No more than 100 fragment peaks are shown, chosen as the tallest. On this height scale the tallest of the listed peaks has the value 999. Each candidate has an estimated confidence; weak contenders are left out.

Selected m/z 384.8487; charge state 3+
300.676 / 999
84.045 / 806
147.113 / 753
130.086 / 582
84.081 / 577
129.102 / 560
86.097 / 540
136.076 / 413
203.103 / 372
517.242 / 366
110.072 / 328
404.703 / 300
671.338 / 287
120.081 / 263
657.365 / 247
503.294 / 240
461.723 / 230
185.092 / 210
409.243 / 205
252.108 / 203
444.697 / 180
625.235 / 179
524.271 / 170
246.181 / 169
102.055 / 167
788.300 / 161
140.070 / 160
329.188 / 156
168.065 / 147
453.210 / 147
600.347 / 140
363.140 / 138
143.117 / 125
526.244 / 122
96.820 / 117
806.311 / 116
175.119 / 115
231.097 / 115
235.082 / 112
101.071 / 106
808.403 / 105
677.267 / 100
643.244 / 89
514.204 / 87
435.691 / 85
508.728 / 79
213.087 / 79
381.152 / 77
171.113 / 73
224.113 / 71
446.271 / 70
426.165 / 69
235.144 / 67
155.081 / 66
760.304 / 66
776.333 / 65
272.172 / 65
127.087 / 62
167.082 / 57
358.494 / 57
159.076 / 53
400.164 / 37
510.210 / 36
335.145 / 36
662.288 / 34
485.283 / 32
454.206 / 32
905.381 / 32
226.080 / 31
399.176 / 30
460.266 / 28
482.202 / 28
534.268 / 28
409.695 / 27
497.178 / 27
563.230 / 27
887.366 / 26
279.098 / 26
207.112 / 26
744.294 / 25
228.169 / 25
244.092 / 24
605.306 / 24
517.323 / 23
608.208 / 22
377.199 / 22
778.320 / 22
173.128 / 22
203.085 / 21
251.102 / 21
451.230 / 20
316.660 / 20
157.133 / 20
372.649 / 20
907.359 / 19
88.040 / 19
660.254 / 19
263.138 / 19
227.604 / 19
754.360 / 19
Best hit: TENHFDYVK (prob. 0.99)
Modifications: none; Precursor mass error: -0.4 ppm; Explained intensity: 56%; Bond coverage: 8 of 8; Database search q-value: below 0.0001
Fragment assignments: [(84.045, "immonium E-H2O"), (84.081, "immonium K-NH3"), (88.040, "immonium D"), (102.055, "immonium E"), (110.072, "immonium H"), (120.081, "immonium F"), (129.102, "y_1-H2O"), (130.086, "y_1-NH3"), (136.076, "immonium Y"), (147.113, "y_1"), (203.103, "a_2"), (213.087, "b_2-H2O"), (228.169, "y_2-H2O"), (231.097, "b_2"), (246.181, "y_2"), (363.140, "ENH-H2O internal"), (372.649, "b_6++"), (381.152, "ENH internal"), (399.176, "NHF internal"), (400.164, "HFD internal"), (404.703, "y_6++"), (409.243, "y_3"), (426.165, "FDY internal"), (453.210, "y_7-NH3++"), (454.206, "a_4"), (461.723, "y_7++"), (482.202, "b_4"), (514.204, "NHFD internal"), (517.242, "y_8-H2O++"), (524.271, "y_4"), (526.244, "y_8++"), (671.338, "y_5"), (744.294, "b_6"), (808.403, "y_6"), (907.359, "b_7")]

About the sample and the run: Conditions of this sample: organism: Synechococcus; treatment: uninfected. Digest: trypsin. Mass spectrometer: Q Exactive. Fragmentation method: HCD.